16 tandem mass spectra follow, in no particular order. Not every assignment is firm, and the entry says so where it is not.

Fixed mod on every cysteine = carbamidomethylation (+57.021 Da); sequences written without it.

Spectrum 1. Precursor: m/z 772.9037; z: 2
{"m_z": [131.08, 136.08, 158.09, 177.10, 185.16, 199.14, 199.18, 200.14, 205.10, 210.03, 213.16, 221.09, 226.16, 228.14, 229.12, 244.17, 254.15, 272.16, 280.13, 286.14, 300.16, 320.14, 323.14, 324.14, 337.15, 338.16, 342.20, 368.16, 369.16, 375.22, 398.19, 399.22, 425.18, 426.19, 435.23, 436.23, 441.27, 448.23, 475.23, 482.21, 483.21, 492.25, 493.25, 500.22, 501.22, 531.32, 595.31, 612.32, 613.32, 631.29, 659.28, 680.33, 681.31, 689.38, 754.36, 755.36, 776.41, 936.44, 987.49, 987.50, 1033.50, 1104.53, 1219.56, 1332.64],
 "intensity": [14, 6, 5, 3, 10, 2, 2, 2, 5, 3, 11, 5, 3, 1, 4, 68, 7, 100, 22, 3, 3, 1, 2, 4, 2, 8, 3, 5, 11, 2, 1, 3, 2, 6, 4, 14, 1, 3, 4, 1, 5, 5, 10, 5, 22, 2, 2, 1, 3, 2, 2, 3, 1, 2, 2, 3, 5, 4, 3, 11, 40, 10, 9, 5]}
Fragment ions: a2 at 185.16; b2 at 213.16; y3 at 375.22; b4 at 441.27; y5 at 531.32; y7 at 689.38; y8 at 776.41; y9 at 936.44; y10 at 1033.50; y11 at 1104.53; y12 at 1219.56; y13 at 1332.64
Ranked matches: {"VLLDAPCSGTGVIS(fo)K": 0.85}
Molecular formula: C66H113N17O23S | Precursor error: +0.8 ppm | Protein: 28S rRNA (cytosine-C(5))-methyltransferase (Nop2, Q922K7) | Organism: Mus musculus | Precursor neutral mass: 1543.793 Da

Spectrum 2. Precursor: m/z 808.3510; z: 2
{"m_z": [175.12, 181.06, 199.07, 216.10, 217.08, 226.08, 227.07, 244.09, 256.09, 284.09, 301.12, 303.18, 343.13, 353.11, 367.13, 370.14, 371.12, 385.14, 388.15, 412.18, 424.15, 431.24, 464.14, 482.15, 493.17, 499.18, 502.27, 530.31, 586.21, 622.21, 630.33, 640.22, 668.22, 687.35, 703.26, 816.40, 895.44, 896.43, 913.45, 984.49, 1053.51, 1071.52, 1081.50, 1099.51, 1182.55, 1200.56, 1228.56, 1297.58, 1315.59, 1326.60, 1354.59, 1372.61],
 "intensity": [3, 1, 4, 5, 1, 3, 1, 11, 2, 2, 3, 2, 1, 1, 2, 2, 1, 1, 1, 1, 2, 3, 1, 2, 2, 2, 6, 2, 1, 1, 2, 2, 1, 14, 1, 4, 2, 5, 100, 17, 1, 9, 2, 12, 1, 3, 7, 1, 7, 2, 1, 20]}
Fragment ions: y1 at 175.12; internal SE-H2O at 199.07; a2 at 216.10; internal SE at 217.08; b2-H2O at 226.08; b2-NH3 at 227.07; b2 at 244.09; b3-NH3 at 284.09; b3 at 301.12; y2 at 303.18; b4-H2O at 370.14; b4-NH3 at 371.12; b4 at 388.15; internal PEGQ at 412.18; y3 at 431.24; b5-H2O at 499.18; y4 at 502.27; y5 at 630.33; y6 at 687.35; b7 at 703.26; y7 at 816.40; y8-H2O at 895.44; y8-NH3 at 896.43; y8 at 913.45; y9 at 984.49; y10-H2O at 1081.50; y10 at 1099.51; y11 at 1228.56; y12-H2O at 1297.58; y12 at 1315.59; y13-H2O at 1354.59; y13 at 1372.61
Ranked matches: {"NEGSES(fo)APEGQAQQR": 0.90}
Molecular formula: C62H98N22O29 | Precursor error: +0.3 ppm | Protein: Y-box-binding protein 1 (Ybx1, P62960) | Organism: Mus musculus | Precursor neutral mass: 1614.687 Da

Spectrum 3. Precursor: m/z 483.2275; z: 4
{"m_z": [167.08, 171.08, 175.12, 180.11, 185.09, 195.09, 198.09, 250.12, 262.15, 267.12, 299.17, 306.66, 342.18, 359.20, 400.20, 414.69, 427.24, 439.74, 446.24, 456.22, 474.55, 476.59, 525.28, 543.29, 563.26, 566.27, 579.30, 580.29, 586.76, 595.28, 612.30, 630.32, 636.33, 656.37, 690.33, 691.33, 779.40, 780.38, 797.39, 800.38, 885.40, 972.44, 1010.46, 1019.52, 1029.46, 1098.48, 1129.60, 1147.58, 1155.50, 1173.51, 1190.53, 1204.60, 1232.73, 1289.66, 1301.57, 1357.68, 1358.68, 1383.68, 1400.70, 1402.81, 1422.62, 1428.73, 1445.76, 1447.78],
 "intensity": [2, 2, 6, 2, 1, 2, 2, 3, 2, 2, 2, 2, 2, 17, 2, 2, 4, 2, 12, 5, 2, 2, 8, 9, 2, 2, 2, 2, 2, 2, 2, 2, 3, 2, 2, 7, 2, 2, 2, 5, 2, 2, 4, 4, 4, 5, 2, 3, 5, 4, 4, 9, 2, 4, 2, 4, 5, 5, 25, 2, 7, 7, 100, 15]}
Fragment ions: y1 at 175.12; y3++ at 180.11; b2-H2O at 198.09; y2 at 262.15; y6++ at 306.66; y3-NH3 at 342.18; y3 at 359.20; b8-NH3++ at 414.69; y4 at 446.24; y5-H2O at 525.28; y5 at 543.29; b6-NH3 at 563.26; b6 at 580.29; b13-H2O++ at 586.76; y6-NH3 at 595.28; y6 at 612.30; b7-H2O at 690.33; b7-NH3 at 691.33; y8 at 797.39; b9-NH3 at 885.40; y11-H2O at 1010.46; b11-NH3 at 1029.46; b13-NH3 at 1173.51; b13 at 1190.53; b14-NH3 at 1301.57
Ranked matches: {"QSLGHGQHGSGSGQS(-h2o)PSPSR": 0.30, "QSLGHGQHGSGS(-h2o)GQSPSPSR": 0.05}
The peaks do not settle the modification site.
Precursor neutral mass: 1928.881 Da

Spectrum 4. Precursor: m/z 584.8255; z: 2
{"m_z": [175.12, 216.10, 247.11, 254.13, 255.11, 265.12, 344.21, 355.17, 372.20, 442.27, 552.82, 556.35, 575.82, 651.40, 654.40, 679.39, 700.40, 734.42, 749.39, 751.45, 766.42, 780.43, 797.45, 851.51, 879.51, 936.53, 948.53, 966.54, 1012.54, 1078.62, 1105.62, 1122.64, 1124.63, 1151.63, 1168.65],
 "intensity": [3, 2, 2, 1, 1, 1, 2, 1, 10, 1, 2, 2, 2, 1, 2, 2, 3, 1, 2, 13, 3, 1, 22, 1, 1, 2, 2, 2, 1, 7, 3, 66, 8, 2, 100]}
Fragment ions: y1 at 175.12; b2 at 216.10; a3 at 344.21; b3-NH3 at 355.17; b3 at 372.20; precursor-H2O++ at 575.82; a6 at 651.40; b6 at 679.39; y6 at 700.40; b7-NH3 at 749.39; b7 at 766.42; y7-NH3 at 780.43; y7 at 797.45; a8 at 851.51; b8 at 879.51; y8-NH3 at 936.53; precursor at 1168.65
Ranked matches: {"TNRPPLSLS(fo)R": 0.65}
Precursor neutral mass: 1167.636 Da

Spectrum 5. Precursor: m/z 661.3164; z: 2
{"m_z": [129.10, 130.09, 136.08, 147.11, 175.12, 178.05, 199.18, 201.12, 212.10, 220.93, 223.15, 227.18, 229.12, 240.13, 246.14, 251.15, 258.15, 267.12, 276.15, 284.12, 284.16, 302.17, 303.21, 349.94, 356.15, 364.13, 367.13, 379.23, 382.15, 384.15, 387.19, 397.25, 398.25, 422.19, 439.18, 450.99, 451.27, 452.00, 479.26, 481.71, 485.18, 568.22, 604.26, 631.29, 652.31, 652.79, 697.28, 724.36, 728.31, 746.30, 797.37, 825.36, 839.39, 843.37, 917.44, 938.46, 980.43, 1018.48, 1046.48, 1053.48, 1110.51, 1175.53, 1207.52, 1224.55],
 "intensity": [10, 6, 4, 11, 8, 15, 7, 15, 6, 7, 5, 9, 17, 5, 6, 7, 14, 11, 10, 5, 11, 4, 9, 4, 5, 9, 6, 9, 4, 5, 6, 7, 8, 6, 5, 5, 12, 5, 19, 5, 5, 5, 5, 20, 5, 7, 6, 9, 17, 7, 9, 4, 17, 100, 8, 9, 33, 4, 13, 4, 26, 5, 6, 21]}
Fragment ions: y1-H2O at 129.10; y1-NH3 at 130.09; y1 at 147.11; internal LL-CO at 199.18; a2 at 201.12; internal LH-CO at 223.15; internal LL at 227.18; b2 at 229.12; internal LH at 251.15; y2-H2O at 258.15; y2 at 276.15; internal PEE at 356.15; y3-H2O at 387.19; y7++ at 422.19; internal PS(fo)PE at 439.18; a4 at 451.27; b4 at 479.26; y8-H2O++ at 481.71; internal PEEE at 485.18; internal PS(fo)PEE at 568.22; y5 at 631.29; precursor-H2O++ at 652.31; y6-H2O at 728.31; y7-H2O at 825.36; y7 at 843.37; b8 at 917.44; y8 at 980.43; b9 at 1046.48; b10 at 1175.53
Ranked matches: {"DLLHPS(fo)PEEEK": 0.90}
Molecular formula: C57H88N14O22 | Precursor error: -1.1 ppm | Protein: Small ribosomal subunit protein eS27 (Rps27, Q6ZWU9) | Organism: Mus musculus | Precursor neutral mass: 1320.618 Da

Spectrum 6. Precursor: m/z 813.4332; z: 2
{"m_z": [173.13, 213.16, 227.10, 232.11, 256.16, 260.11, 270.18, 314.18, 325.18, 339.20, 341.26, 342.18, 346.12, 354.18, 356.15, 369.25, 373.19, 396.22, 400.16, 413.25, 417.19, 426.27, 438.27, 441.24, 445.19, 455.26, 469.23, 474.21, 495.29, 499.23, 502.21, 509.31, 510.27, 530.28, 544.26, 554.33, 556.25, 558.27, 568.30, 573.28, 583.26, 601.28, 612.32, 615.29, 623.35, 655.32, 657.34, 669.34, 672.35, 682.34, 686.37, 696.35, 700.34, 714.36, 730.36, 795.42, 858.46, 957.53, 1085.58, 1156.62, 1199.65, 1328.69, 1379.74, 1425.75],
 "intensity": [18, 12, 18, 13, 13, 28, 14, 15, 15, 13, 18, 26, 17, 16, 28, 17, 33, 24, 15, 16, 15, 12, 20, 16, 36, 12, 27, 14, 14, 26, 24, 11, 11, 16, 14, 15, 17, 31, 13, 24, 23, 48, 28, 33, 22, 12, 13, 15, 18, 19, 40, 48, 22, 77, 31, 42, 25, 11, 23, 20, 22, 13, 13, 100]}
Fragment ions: a2 at 173.13; a3 at 270.18; internal LVK at 341.26; internal PEE at 356.15; internal PEEL at 469.23; b5 at 556.25; internal PEELV at 568.30; y5-H2O at 615.29; b6 at 669.34; y6 at 730.36; y7 at 858.46; y8 at 957.53; y10 at 1199.65; y11 at 1328.69; y12 at 1425.75
Ranked matches: {"TVPEELVKPEELSK(fo)": 0.55, "TVPEELVKPEELS(fo)K": 0.30}
The peaks do not settle the modification site.
Protein: Pre-mRNA-processing factor 19 (Prpf19, Q99KP6) | Organism: Mus musculus | Precursor neutral mass: 1624.852 Da

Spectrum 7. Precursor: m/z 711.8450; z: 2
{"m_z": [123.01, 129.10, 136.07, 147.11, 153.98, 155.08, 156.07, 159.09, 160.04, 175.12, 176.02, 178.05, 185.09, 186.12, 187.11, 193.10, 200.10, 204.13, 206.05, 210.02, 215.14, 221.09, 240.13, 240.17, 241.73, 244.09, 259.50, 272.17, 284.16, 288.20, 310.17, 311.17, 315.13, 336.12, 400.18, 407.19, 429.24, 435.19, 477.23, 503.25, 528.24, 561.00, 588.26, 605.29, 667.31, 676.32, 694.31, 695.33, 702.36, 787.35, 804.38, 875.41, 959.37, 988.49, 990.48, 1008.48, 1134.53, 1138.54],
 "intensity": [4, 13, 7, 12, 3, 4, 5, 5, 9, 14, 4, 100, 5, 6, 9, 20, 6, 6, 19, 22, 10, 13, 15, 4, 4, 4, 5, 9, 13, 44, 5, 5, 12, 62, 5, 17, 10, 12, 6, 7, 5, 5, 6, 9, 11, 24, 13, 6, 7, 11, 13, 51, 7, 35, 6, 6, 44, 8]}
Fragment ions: y1-H2O at 129.10; immonium Y at 136.07; y1 at 147.11; y2-H2O at 186.12; y2-NH3 at 187.11; a2 at 193.10; y2 at 204.13; b2 at 221.09; internal AQS(fo) at 315.13; b3 at 336.12; a4 at 407.19; b4 at 435.19; y5 at 477.23; y6-NH3 at 588.26; y6 at 605.29; y7 at 676.32; y8-NH3 at 787.35; y8 at 804.38; y9 at 875.41; y10 at 988.49
Ranked matches: {"GYDVIAQAQS(fo)GTGK": 0.50, "GYDVIAQAQSGT(fo)GK": 0.40}
The peaks do not settle the modification site.
Precursor neutral mass: 1421.675 Da

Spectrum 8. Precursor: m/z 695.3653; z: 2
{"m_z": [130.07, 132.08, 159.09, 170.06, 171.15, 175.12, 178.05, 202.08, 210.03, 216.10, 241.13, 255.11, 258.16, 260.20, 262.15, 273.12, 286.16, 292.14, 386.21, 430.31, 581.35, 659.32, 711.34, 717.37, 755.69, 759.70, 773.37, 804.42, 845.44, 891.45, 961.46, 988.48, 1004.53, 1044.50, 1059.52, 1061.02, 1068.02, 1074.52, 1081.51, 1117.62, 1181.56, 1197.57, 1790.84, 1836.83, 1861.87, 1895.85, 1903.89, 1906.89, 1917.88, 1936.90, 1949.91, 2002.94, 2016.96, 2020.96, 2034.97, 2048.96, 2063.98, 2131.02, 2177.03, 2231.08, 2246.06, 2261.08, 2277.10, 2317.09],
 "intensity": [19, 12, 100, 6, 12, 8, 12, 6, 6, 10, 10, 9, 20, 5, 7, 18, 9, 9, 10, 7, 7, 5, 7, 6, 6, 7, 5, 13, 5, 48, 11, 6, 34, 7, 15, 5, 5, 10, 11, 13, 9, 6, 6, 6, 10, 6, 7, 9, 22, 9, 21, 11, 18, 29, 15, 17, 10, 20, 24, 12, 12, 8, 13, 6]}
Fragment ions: b3-H2O at 255.11; y2 at 260.20; b3 at 273.12; b4 at 386.21; y4 at 430.31; y8 at 804.42; y9 at 891.45; y10 at 1004.53; y11 at 1117.62
Ranked matches: {"GSQLLSSGS(fo)DGLLK": 0.45, "GSQLLSS(fo)GSDGLLK": 0.45}
The peaks do not settle the modification site.
Protein: Transducin beta-like protein 3 (Tbl3, Q8C4J7) | Organism: Mus musculus | Precursor neutral mass: 1388.716 Da

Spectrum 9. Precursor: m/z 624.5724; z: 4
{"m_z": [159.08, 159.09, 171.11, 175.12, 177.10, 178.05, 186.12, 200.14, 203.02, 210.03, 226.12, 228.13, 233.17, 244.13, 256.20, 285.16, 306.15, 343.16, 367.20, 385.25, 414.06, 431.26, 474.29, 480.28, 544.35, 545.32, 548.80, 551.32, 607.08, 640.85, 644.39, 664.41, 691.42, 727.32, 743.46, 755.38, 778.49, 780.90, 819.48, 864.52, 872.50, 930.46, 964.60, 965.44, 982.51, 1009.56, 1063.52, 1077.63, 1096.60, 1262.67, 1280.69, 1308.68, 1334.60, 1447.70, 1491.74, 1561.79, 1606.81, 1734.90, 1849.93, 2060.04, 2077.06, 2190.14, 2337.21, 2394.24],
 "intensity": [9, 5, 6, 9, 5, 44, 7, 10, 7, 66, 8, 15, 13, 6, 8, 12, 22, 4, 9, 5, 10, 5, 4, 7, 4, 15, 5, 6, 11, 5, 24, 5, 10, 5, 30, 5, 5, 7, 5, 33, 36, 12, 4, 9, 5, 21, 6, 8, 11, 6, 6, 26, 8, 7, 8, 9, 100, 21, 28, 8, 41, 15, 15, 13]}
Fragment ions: b2 at 159.08; immonium W at 159.09; internal VA at 171.11; y1 at 175.12; internal IN-CO at 200.14; internal IN at 228.13; internal DK at 244.13; b3 at 306.15; internal NLD at 343.16; y3 at 474.29; y4 at 545.32; y9++ at 548.80; y11++ at 640.85; y5 at 644.39; y6 at 743.46; y13++ at 755.38; y7 at 872.50; y8 at 1009.56; y9 at 1096.60; y11-H2O at 1262.67; y11 at 1280.69; y13-H2O at 1491.74; y14 at 1606.81; y15 at 1734.90; y16 at 1849.93; y18-NH3 at 2060.04; y18 at 2077.06; y19 at 2190.14; y20 at 2337.21; y21 at 2394.24
Ranked matches: {"TGFINLDKPS(fo)NPSSHEVVAWIR": 0.85}
Molecular formula: C112H171N31O34 | Precursor error: +0.0 ppm | Protein: H/ACA ribonucleoprotein complex subunit DKC1 (Dkc1, Q9ESX5) | Organism: Mus musculus | Precursor neutral mass: 2494.260 Da

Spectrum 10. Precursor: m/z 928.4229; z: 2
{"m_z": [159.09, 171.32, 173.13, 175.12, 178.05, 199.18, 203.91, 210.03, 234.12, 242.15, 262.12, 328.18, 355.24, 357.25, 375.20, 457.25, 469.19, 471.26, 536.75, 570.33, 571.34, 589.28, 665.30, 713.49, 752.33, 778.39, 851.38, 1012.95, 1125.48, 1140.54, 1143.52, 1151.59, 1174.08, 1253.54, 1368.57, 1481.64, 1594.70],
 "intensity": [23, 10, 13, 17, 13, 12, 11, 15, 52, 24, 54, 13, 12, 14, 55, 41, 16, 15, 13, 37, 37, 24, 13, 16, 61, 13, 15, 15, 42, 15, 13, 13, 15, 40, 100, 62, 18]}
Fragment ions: y1 at 175.12; a2 at 234.12; b2 at 262.12; b3 at 375.20; b4-NH3 at 471.26; y5 at 589.28; y6 at 752.33; y9 at 1125.48; y10 at 1253.54; y11 at 1368.57; y12 at 1481.64
Ranked matches: {"NFILDQCNVYNS(fo)GQR": 0.85}
Molecular formula: C78H118N24O27S | Precursor error: -0.3 ppm | Protein: Heterogeneous nuclear ribonucleoprotein U-like protein 2 (Hnrnpul2, Q00PI9) | Organism: Mus musculus | Precursor neutral mass: 1854.831 Da

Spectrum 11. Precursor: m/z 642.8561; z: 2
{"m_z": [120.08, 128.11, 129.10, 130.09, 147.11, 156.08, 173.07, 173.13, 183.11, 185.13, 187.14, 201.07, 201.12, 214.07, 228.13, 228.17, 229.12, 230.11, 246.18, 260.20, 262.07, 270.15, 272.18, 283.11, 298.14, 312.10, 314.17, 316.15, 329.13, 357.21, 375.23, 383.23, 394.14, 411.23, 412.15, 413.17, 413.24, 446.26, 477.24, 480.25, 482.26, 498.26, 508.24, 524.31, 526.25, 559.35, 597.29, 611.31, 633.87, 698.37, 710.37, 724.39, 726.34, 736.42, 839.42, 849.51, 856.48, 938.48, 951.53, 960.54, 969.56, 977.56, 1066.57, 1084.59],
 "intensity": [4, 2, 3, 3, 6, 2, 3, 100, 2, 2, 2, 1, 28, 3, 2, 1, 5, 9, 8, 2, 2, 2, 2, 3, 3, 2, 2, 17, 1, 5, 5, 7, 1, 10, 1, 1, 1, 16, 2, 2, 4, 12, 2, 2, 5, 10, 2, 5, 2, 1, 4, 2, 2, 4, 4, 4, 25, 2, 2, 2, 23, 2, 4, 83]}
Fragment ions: y1-H2O at 129.10; y1-NH3 at 130.09; y1 at 147.11; a2 at 173.13; b2-H2O at 183.11; internal IA at 185.13; b2 at 201.12; y2-H2O at 228.17; internal LD at 229.12; y2 at 246.18; b3-H2O at 298.14; internal IAE at 314.17; b3 at 316.15; y3-H2O at 357.21; y3 at 375.23; b4-H2O at 411.23; internal DLD(-h2o)S at 413.17; internal IAEV at 413.24; y4 at 446.26; a5 at 498.26; b5-H2O at 508.24; b5 at 526.25; y5 at 559.35; y8 at 856.48; y9 at 969.56; y10-H2O at 1066.57; y10 at 1084.59
Ranked matches: {"SLDLD(-h2o)SIIAEVK": 0.85}
Molecular formula: C57H97N13O20 | Precursor error: +0.3 ppm | Precursor neutral mass: 1283.698 Da

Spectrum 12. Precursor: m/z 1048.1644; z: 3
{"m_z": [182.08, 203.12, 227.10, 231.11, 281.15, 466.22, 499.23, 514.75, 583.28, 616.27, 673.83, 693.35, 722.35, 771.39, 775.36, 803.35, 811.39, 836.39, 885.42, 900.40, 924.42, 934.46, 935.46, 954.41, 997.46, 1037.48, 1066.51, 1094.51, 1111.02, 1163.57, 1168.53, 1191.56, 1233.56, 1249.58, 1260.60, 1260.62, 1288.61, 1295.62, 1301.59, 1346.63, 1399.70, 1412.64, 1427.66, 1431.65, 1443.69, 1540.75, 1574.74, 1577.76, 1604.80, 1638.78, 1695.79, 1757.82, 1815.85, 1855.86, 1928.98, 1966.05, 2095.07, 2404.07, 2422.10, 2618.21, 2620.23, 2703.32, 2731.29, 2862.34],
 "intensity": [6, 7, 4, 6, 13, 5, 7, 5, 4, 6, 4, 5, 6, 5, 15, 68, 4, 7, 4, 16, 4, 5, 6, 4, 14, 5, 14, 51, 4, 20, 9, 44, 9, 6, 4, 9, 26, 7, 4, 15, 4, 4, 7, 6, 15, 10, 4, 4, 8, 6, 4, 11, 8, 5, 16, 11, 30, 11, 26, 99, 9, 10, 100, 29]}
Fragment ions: y1 at 182.08; internal MV-CO at 203.12; internal MV at 231.11; y2 at 281.15; b9++ at 499.23; a7 at 775.36; b7 at 803.35; b8 at 900.40; b9 at 997.46; a10 at 1066.51; b10 at 1094.51; a11 at 1163.57; b11 at 1191.56; a12 at 1260.62; b12 at 1288.61; y16 at 1757.82; b23-H2O at 2404.07; b23 at 2422.10; b25 at 2618.21; b26 at 2731.29; b27 at 2862.34
Ranked matches: {"YGPQYGHPPPPPPPPDYGPHADSPVLMVY": 0.90}
Molecular formula: C149H204N34O40S | Precursor error: +0.6 ppm | Protein: Heterogeneous nuclear ribonucleoprotein L (Hnrnpl, Q8R081) | Organism: Mus musculus | Precursor neutral mass: 3141.471 Da

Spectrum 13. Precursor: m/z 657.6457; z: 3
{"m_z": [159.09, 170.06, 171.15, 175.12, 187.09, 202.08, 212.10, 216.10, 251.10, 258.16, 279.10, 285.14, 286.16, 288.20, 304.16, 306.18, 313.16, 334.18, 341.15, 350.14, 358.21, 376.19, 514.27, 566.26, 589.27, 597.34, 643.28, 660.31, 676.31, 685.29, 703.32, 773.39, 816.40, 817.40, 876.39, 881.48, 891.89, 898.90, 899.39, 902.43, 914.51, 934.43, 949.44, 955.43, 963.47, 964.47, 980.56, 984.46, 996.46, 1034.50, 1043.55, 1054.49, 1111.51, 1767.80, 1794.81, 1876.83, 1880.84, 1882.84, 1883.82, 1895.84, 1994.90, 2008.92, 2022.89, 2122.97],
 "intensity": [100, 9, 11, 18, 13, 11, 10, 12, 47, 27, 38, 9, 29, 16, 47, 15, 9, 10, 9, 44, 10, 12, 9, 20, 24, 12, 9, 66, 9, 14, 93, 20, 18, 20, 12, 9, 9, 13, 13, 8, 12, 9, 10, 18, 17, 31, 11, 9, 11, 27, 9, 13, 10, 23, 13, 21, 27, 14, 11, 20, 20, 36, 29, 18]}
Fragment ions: immonium W at 159.09; y1 at 175.12; a2 at 258.16; b2 at 286.16; b4 at 514.27; y5 at 589.27; y6-NH3 at 643.28; y6 at 660.31; y7 at 773.39; y8 at 902.43
Ranked matches: {"VWLDPNETNEIANANS(fo)R": 0.45}
Precursor neutral mass: 1969.915 Da

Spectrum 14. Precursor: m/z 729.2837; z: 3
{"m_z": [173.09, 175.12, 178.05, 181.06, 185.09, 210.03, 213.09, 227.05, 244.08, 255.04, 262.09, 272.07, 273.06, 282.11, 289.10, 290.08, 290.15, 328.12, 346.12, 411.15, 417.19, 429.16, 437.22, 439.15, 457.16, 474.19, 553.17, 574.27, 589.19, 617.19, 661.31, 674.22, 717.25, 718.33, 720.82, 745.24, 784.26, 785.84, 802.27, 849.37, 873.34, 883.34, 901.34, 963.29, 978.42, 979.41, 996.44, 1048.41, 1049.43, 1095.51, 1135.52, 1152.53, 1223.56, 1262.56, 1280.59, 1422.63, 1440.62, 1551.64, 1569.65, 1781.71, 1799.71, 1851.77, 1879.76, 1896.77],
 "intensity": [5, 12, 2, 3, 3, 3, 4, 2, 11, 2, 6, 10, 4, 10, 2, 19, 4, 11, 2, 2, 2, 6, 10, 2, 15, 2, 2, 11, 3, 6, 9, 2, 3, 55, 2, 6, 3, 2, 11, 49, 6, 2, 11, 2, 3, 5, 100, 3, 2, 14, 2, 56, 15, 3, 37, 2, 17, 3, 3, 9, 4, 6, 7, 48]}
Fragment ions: y1 at 175.12; internal PS(fo)-CO at 185.09; internal PS(fo) at 213.09; a2 at 262.09; b2-H2O at 272.07; internal CGA at 289.10; b2 at 290.08; y2 at 290.15; internal PS(fo)D at 328.12; internal CGAG at 346.12; y3 at 437.22; internal PS(fo)DE at 457.16; y4 at 574.27; a5 at 589.19; b5 at 617.19; y5 at 661.31; y6 at 718.33; y7 at 849.37; b8 at 963.29; y8-H2O at 978.42; y8-NH3 at 979.41; y8 at 996.44; y9 at 1095.51; y10 at 1152.53; y11 at 1223.56; y12 at 1280.59; y13 at 1440.62; y14-H2O at 1551.64; y14 at 1569.65; y16-H2O at 1781.71; y16 at 1799.71; y17 at 1896.77
Ranked matches: {"ECPS(fo)DECGAGVFMGSHFDR": 0.85}
Molecular formula: C89H128N26O33S3 | Precursor error: -0.3 ppm | Protein: Ubiquitin-ribosomal protein eS31 fusion protein (Rps27a, P62983) | Organism: Mus musculus | Precursor neutral mass: 2184.829 Da

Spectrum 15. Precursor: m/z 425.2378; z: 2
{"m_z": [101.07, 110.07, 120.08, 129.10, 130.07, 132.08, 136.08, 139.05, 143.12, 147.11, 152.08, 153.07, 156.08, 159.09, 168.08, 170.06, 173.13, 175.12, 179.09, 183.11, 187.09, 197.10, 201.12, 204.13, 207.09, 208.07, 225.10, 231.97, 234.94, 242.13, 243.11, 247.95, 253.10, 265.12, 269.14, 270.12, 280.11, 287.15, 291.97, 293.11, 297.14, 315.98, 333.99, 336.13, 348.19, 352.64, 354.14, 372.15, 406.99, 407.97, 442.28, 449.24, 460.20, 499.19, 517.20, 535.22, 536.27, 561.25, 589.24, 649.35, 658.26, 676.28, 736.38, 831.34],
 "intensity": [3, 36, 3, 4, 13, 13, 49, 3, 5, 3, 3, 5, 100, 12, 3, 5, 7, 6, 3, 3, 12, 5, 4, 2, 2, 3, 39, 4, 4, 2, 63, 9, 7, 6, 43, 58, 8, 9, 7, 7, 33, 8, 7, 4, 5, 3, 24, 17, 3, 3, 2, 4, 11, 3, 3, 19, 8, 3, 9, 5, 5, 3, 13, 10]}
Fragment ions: y1-H2O at 129.10; y1 at 147.11; a2 at 173.13; b2-H2O at 183.11; b2 at 201.12; y2 at 204.13; y4 at 348.19; y5 at 449.24; y6 at 536.27; y7 at 649.35; y8 at 736.38
Ranked matches: {"ISLSTSGGK": 0.90}
Molecular formula: C35H64N10O14 | Precursor error: +0.8 ppm | Protein: HEAT repeat-containing protein 1 (Heatr1, G3X9B1) | Organism: Mus musculus | Precursor neutral mass: 848.461 Da

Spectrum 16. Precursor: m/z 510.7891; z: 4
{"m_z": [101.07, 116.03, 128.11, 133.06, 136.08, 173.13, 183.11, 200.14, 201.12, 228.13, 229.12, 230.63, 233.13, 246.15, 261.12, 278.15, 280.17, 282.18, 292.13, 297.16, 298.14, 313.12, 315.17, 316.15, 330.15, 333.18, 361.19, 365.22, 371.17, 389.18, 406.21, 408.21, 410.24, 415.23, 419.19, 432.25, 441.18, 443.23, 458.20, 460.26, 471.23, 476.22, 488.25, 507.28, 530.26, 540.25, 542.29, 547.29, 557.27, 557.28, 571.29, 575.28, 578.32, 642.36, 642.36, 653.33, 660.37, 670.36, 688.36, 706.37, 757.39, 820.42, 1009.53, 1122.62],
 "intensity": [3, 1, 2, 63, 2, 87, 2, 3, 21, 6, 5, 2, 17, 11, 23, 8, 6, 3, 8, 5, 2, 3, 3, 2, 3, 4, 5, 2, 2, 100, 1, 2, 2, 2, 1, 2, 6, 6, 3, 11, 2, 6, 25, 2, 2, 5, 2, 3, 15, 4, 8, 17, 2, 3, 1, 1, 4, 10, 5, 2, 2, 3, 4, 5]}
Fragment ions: immonium Q at 101.07; y4 at 408.21; y5 at 507.28; y6 at 578.32; y7-H2O at 688.36; y7 at 706.37; b10 at 1009.53; b11 at 1122.62
Ranked matches: {"KKPAGPSVS(fo)ELIVQAVSSSK": 0.15, "KKPAGPS(fo)VSELIVQAVSSSK": 0.15}
The peaks do not settle the modification site.
Precursor neutral mass: 2039.127 Da

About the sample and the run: The sample was taken from Mus musculus. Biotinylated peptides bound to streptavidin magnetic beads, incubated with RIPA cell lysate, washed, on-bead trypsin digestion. The proteins had been digested by trypsin. Measured on Orbitrap Fusion Lumos. Multiply charged fragments may be listed at their singly charged m/z, since the data were charge-deconvoluted.